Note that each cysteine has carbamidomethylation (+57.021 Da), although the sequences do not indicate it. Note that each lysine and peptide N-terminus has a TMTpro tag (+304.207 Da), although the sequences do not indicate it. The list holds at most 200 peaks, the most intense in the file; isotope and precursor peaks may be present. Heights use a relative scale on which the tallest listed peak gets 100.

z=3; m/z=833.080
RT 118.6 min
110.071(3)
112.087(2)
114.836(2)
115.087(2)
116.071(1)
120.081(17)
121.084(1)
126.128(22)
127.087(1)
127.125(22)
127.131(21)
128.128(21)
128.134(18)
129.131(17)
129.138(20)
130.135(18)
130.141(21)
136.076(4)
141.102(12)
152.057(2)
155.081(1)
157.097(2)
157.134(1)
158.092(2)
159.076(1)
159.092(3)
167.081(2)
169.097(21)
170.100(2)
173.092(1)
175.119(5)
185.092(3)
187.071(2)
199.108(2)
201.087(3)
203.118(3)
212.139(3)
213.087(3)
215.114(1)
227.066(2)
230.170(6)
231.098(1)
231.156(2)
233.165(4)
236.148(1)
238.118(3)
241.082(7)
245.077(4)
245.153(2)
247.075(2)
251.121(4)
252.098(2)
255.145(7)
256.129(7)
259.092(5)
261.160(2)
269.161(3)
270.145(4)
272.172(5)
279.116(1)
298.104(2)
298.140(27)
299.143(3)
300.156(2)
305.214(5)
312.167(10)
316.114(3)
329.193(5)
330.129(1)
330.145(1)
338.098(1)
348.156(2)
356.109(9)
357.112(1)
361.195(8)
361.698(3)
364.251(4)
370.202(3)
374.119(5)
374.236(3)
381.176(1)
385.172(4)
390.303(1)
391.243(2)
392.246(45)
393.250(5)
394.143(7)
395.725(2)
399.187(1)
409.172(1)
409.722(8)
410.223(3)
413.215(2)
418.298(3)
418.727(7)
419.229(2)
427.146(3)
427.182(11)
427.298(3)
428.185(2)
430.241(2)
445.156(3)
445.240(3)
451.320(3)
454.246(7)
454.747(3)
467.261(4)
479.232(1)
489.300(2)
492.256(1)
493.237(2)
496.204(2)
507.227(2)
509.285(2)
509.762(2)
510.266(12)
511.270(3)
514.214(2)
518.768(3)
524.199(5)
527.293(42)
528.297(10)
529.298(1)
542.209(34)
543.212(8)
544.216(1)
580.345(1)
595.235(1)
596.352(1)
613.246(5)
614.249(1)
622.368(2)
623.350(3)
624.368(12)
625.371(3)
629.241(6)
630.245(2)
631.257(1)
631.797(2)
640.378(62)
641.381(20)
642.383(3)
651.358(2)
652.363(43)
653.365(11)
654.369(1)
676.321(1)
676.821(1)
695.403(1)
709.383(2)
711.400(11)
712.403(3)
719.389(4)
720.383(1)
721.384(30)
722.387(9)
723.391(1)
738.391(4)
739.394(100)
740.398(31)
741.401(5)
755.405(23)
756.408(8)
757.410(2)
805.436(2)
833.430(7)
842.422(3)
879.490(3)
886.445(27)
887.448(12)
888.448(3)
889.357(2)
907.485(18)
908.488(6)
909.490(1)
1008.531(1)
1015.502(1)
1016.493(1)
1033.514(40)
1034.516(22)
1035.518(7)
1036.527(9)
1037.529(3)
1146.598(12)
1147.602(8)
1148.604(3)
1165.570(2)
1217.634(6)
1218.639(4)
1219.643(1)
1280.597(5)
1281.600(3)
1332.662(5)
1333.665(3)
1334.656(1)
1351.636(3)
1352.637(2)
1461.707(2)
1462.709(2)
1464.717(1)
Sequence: SPYSPAEEDALFMDLPTGPR (confidence 99%)
Mods: only the fixed ones; Chemical formula: C105[13C]7H170N24[15N]2O36S; Theoretical neutral mass: 2496.2167 Da; Matched intensity: 86%; Backbone bonds with an ion: 18 of 19; Taxon: Homo sapiens; Measured neutral mass: 2496.218 Da
What each peak is: 112.087 is immonium R-NH3; 120.081 is immonium F; 121.084 is immonium F isotope; 126.128 is tag reporter; 127.087 is int. GP-CO; 127.125 is tag reporter; 127.131 is tag reporter; 128.128 is tag reporter; 128.134 is tag reporter; 129.131 is tag reporter; 129.138 is tag reporter; 130.135 is tag reporter; 130.141 is tag reporter; 136.076 is immonium Y; 141.102 is int. PA-CO; 155.081 is int. GP; 157.097 is int. SP-CO; 158.092 is y1-NH3+; 159.076 is int. TG; 167.081 is int. SP-H2O; 169.097 is int. PA; 170.100 is int. PA isotope; 173.092 is int. AE-CO; 175.119 is y1+; 185.092 is int. SP; 187.071 is int. DA; 199.108 is int. PT; 201.087 is int. AE; 227.066 is int. ED-H2O; 231.098 is int. EE-CO; 233.165 is int. LF-CO; 238.118 is int. SPA-H2O; 241.082 is int. EE-H2O; 245.077 is int. ED; 247.075 is int. MD; 251.121 is int. FM-CO; 255.145 is y2-NH3+; 256.129 is int. SPA; 259.092 is int. EE; 261.160 is int. LF; 272.172 is y2+; 279.116 is int. FM; 298.104 is int. EDA-H2O; 298.140 is int. PAE; 299.143 is int. PAE isotope; 300.156 is int. DAL; 305.214 is tag ion; 312.167 is y3-NH3+; 316.114 is int. EDA; 329.193 is y3+; 330.129 is int. AEE; 330.145 is int. PYS-H2O; 348.156 is int. PYS; 356.109 is int. EED-H2O; 357.112 is int. EED-H2O isotope; 364.251 is a1+; 374.119 is int. EED; 385.172 is int. SPAE; 392.246 is b1+; 393.250 is b1+ isotope; 394.143 is int. FMD; 413.215 is y4-NH3+; 427.182 is int. PAEE; 428.185 is int. PAEE isotope; 430.241 is y4+; 445.156 is int. AEED; 489.300 is b2+; 507.227 is int. LFMD; 509.285 is y5-H2O+; 510.266 is y5-NH3+; 511.270 is y5-NH3+ isotope; 527.293 is y5+; 528.297 is y5+ isotope; 529.298 is y5+ 2nd isotope; 542.209 is int. PAEED; 543.212 is int. PAEED isotope; 544.216 is int. PAEED 2nd isotope; 613.246 is int. PAEEDA; 614.249 is int. PAEEDA isotope; 622.368 is y6-H2O+; 623.350 is y6-NH3+; 624.368 is a3+; 625.371 is a3+ isotope; 640.378 is y6+; 641.381 is y6+ isotope; 642.383 is y6+ 2nd isotope; 652.363 is b3+; 653.365 is b3+ isotope; 654.369 is b3+ 2nd isotope; 711.400 is a4+; 712.403 is a4+ isotope; 721.384 is b4-H2O+; 722.387 is b4-H2O+ isotope; 723.391 is b4-H2O+ 2nd isotope; 739.394 is b4+; 740.398 is b4+ isotope; 741.401 is b4+ 2nd isotope; 755.405 is y7+; 756.408 is y7+ isotope; 757.410 is y7+ 2nd isotope; 879.490 is a6+; 886.445 is y8+; 887.448 is y8+ isotope; 888.448 is y8+ 2nd isotope; 907.485 is b6+; 908.488 is b6+ isotope; 909.490 is b6+ 2nd isotope; 1008.531 is a7+; 1015.502 is y9-H2O+; 1016.493 is y9-NH3+; 1033.514 is y9+; 1034.516 is y9+ isotope; 1035.518 is y9+ 2nd isotope; 1036.527 is b7+; 1037.529 is b7+ isotope; 1146.598 is y10+; 1147.602 is y10+ isotope; 1148.604 is y10+ 2nd isotope; 1165.570 is b8+; 1217.634 is y11+; 1218.639 is y11+ isotope; 1219.643 is y11+ 2nd isotope; 1280.597 is b9+; 1281.600 is b9+ isotope; 1332.662 is y12+; 1333.665 is y12+ isotope; 1351.636 is b10+; 1352.637 is b10+ isotope; 1461.707 is y13+; 1462.709 is y13+ isotope; 1464.717 is b11+

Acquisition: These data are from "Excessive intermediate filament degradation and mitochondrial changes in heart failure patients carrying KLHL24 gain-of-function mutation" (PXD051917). This sample is of Homo sapiens origin. The study asks how a gain-of-function mutation in the ubiquitin ligase adaptor KLHL24 causes heart failure. It compares patient-derived induced pluripotent stem cell cardiomyocytes carrying the mutation with gene-repaired isogenic controls by TMT proteomics, and patient left ventricle tissue with control tissue by label-free proteomics. enzyme=trypsin. Measured on Orbitrap Exploris 480 (HCD).